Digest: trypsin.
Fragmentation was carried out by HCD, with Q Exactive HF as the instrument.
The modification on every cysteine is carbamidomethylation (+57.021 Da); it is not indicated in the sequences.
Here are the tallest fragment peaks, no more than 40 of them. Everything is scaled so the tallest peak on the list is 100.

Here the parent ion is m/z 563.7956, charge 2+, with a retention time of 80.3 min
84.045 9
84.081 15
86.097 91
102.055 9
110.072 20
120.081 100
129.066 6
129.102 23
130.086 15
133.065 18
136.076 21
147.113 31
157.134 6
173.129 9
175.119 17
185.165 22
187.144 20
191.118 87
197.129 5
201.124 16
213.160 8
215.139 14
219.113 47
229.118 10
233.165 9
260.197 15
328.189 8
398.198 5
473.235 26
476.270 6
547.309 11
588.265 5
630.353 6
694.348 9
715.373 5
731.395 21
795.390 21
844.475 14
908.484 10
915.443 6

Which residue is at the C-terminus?
It is lysine (K).

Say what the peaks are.
imm(E-H2O) at 84.045 | imm(K-NH3) at 84.081 | imm(L/I) at 86.097 | imm(E) at 102.055 | imm(F) at 120.081 | y1-H2O at 129.102 | y1-NH3 at 130.086 | y1 at 147.113 | int LT-CO at 187.144 | a2 at 191.118 | int LT-H2O at 197.129 | int LT at 215.139 | b2 at 219.113 | y2 at 260.197 | y7^2 at 398.198 | y4 at 476.270 | y5 at 547.309 | y6 at 694.348 | y7-CH4SO at 731.395 | y7 at 795.390 | y8-CH4SO at 844.475 | y8 at 908.484

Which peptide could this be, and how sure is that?
AFLTM[Oxidation]ASEIK
Reliability: high, 99%

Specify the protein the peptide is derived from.
RAB family (rab-1, Q9UAQ6, Caenorhabditis elegans), residues 164 to 173.

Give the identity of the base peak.
Ion imm(F) is the peak at m/z 120.081: the immonium ion of phenylalanine.

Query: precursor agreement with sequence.
A theoretical m/z of 563.7943 puts the error at +2.4 ppm.